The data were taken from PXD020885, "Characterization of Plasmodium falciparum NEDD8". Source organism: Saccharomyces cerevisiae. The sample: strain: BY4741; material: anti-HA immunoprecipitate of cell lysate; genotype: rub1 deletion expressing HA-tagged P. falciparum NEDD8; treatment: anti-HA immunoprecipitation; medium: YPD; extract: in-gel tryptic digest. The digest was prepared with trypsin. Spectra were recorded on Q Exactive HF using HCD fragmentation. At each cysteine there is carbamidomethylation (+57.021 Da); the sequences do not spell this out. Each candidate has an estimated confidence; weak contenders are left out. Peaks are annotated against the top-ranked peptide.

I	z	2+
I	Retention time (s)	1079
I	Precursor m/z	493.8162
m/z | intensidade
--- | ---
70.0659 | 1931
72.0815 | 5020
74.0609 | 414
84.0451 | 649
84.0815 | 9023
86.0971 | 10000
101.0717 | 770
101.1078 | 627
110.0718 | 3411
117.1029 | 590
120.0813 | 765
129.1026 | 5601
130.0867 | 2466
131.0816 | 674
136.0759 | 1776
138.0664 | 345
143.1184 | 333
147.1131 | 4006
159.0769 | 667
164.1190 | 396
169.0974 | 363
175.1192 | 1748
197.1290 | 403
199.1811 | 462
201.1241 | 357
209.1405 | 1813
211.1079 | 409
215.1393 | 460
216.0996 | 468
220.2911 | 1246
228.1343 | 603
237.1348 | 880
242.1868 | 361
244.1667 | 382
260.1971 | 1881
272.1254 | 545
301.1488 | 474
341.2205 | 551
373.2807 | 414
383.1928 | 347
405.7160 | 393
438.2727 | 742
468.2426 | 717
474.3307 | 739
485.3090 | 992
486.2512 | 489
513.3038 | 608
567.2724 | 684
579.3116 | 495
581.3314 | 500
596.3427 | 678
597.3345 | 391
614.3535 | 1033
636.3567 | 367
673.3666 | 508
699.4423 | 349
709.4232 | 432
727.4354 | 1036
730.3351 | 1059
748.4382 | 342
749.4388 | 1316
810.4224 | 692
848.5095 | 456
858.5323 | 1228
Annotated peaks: {"y1": 147.1131, "y2": 260.1971, "y3": 373.2807, "y4": 474.3307, "y8": 858.5323, "b3": 301.1488, "b5": 513.3038, "b6": 614.3535, "b7": 727.4354, "y1-H2O": 129.1026, "y1-NH3": 130.0867, "y2-H2O": 242.1868, "b2-NH3": 169.0974, "b4-NH3": 383.1928, "b6-H2O": 596.3427, "b7-H2O": 709.4232, "a1": 101.1078, "a7": 699.4423, "precursor-NH3++": 485.3090, "int(IT-H2O)": 197.1290, "int(IT)": 215.1393, "int(GDV)": 272.1254, "imm V": 72.0815, "imm T": 74.0609, "imm K-NH3": 84.0815, "imm L/I": 86.0971}
First choice: KGDVITILK [99%]
Chemical formula: C45H83N11O13
Precursor error: +0.7 ppm
Stretches of unproven order: G2-D3, V4-I5